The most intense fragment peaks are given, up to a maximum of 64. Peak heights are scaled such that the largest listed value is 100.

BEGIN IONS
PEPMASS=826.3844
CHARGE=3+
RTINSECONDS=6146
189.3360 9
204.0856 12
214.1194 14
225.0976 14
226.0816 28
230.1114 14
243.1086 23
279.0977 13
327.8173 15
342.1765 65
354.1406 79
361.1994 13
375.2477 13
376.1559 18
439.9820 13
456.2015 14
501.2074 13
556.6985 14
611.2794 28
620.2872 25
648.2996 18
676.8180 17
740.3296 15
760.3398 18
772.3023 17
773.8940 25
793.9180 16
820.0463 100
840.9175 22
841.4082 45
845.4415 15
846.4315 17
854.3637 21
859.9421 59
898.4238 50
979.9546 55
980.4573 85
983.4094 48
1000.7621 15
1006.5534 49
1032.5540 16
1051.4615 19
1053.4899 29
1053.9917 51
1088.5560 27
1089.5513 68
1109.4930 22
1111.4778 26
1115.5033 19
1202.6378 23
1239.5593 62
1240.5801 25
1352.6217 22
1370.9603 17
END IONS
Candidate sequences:
1) QNQFYDTQVIKQENESGYER selected as M+1	0.75
2) QNQ[+0.9840]FYDTQVIKQENESGYER	0.10
3) none of these	0.15
Species: Homo sapiens | Neutral mass: 2476.131 Da (M+1 peak)
Matched peaks for the leading candidate: 820.05 [precursor-H2O^3] | 980.46 [y16^2 iso1] | 354.14 [b3-NH3] | 1239.56 [y10] | 979.95 [y16^2] | 1053.99 [y17^2 iso1] | 898.42 [y15^2] | 983.41 [y8] | 1053.49 [y17^2] | 611.28 [y5] | 226.08 [b2-NH3] | 1111.48 [y9] | 620.29 [y10^2] | 243.11 [b2] | 1352.62 [y11] | 840.92 [y14^2] | 854.36 [y7] | 676.82 [y11^2] | 740.33 [y6] | 230.11 [TQ internal] | 225.10 [b2-H2O] | 501.21 [b4-NH3] | 279.10 [YD internal]

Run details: Sample species: Homo sapiens. Sample details: material: cell lysate tryptic digest; method: 1D RP UHPLC-MS/MS, 360 min gradient. Peptides were generated by digestion with trypsin. How were the ions fragmented? By HCD.